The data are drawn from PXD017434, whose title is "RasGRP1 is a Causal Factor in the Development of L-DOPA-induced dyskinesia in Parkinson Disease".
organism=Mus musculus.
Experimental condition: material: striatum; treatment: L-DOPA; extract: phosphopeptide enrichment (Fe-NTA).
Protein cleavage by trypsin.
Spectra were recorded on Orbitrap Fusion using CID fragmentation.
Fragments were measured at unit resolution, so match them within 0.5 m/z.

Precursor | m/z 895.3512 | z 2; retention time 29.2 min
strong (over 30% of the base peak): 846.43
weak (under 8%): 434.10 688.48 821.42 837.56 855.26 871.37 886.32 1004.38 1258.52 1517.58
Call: (+229.16)-AEEEGGS(+79.97)EEEGSDR
P(correct): 90%
Molecular formula: C63[13C]4H106N18[15N]O36P
Calculated monoisotopic mass: 1788.6890 Da
Precursor error: -0.6 ppm
Share of listed intensity explained: 91%
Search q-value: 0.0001
Source protein: Neurofilament medium polypeptide (Nefm, P08553)
Taxon: Mus musculus
Measured neutral mass: 1788.688 Da
Residues the ladder does not order: A1-E4, G5-R14
Peak labels: parent-98(2+) = 846.43; parent-18(2+) = 886.32; b4 = 688.48; b7-98 = 871.37; b13-98 = 1517.58; b10-98 = 1258.52; y10-98 = 1004.38